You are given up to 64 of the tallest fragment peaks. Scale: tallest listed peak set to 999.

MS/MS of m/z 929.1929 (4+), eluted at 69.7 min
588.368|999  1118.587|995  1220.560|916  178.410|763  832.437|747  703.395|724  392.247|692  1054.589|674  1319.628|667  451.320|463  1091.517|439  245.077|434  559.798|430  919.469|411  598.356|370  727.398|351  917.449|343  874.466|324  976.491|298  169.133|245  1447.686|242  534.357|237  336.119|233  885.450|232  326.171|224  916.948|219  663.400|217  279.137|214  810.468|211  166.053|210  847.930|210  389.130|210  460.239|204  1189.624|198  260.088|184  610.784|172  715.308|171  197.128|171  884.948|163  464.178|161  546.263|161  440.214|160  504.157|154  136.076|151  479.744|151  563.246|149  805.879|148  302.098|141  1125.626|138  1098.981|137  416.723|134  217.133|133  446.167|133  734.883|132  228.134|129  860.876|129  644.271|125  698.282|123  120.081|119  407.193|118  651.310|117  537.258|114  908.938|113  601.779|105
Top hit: [+304.2071]-SPVDESGDEVQYGDVPVENGM[+15.9949]APFFEM[+15.9949]K[+304.2071]
Conf.: 99%
Mods: a TMTpro tag on the N-terminus, oxidation on M21, oxidation on M27 and a TMTpro tag on K28; Theoretical neutral mass: 3712.7410 Da; Error: +0.4 ppm; Matched intensity: 77%; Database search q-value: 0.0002; Source protein: Palladin (PALLD, Q8WX93); Position in protein: 979-1006; Organism: Homo sapiens; Order not shown by the fragments: P2-V3, Y12-V15, P16-M21, P23-F24
Ions assigned:
588.368|999[b(3)]  1118.587|995[y(6)]  1220.560|916[b(9)]  178.410|763[n/a]  832.437|747[b(5)]  703.395|724[b(4)]  392.247|692[b(1)]  1054.589|674[y(6)-CH4SO]  1319.628|667[b(10)]  451.320|463[y(1)]  1091.517|439[b(8)]  245.077|434[internal-DE]  559.798|430[y(6)++]  919.469|411[b(6)]  598.356|370[y(2)]  727.398|351[y(3)]  917.449|343[y(13)++ M+1]  874.466|324[y(4)]  976.491|298[b(7)]  169.133|245[internal-PV-CO]  1447.686|242[b(11)]  534.357|237[y(2)-CH4SO]  336.119|233[internal-YGD]  885.450|232[y(13)-CH4SO++ M+1]  326.171|224[internal-PVE]  916.948|219[y(13)++]  663.400|217[y(3)-CH4SO]  279.137|214[n/a]  810.468|211[y(4)-CH4SO]  166.053|210[n/a]  847.930|210[n/a]  389.130|210[internal-DESG]  460.239|204[n/a]  1189.624|198[y(7)]  260.088|184[internal-SGD]  610.784|172[n/a]  715.308|171[n/a]  197.128|171[internal-PV]  884.948|163[y(13)-CH4SO++]  464.178|161[internal-QYGD]  546.263|161[n/a]  440.214|160[internal-PVEN]  504.157|154[n/a]  136.076|151[imm. Y]  479.744|151[n/a]  563.246|149[n/a]  805.879|148[n/a]  302.098|141[internal-GDE]  1125.626|138[y(7)-CH4SO]  1098.981|137[n/a]  416.723|134[n/a]  217.133|133[n/a]  446.167|133[n/a]  734.883|132[n/a]  228.134|129[internal-VQ]  860.876|129[n/a]  644.271|125[internal-PVENGM[+15.9949]]  698.282|123[n/a]  120.081|119[imm. F]  407.193|118[n/a]  651.310|117[n/a]  537.258|114[n/a]  908.938|113[n/a]  601.779|105[n/a]

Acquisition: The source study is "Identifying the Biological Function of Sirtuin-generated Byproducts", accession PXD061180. The material is from Homo sapiens. The sample: strain: HCT116; material: cell lysate; extract: soluble fraction after 48-58 °C heat gradient; multiplexed treatments: water control, O-acetyl-ADP-ribose, ADP-ribose, nicotinamide, NAD, AMP (1 mM each). Proteins were digested with trypsin. The measurements used Orbitrap Fusion Lumos as the mass spectrometer and HCD for fragmentation.